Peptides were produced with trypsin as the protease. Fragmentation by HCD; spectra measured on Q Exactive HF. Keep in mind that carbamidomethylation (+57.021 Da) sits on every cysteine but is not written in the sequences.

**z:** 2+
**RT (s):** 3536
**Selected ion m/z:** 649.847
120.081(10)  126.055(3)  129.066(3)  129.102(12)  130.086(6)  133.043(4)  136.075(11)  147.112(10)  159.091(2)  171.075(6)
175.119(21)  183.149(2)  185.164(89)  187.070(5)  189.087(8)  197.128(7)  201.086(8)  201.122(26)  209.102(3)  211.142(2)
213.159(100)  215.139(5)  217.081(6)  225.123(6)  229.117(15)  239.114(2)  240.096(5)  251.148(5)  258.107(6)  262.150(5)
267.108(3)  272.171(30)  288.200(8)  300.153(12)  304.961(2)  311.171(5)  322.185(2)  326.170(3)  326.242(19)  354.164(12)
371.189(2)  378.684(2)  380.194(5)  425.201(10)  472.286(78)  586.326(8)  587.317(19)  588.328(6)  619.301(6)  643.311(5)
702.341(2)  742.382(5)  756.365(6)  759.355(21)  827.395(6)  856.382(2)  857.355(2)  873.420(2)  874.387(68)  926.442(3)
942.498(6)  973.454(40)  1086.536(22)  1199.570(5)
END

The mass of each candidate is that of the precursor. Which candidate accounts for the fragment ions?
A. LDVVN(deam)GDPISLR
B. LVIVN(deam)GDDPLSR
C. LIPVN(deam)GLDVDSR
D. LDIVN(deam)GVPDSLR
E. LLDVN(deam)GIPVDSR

Option B, LVIVN(deam)GDDPLSR. Series b and y, matched ions: 3 for A, 11 for B, 2 for C, 4 for D and 2 for E.

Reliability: confident
Fragment ions:
y1	175.119
int PL-CO	183.149
a2	185.164
int LS	201.122
int PL	211.142
b2	213.159
y2	262.150
int DPL	326.170
b3	326.242
y4	472.286
y5	587.317
y6	702.341
y7	759.355
y8-H2O	856.382
y8-NH3	857.355
y8	874.387
y9	973.454
y10	1086.536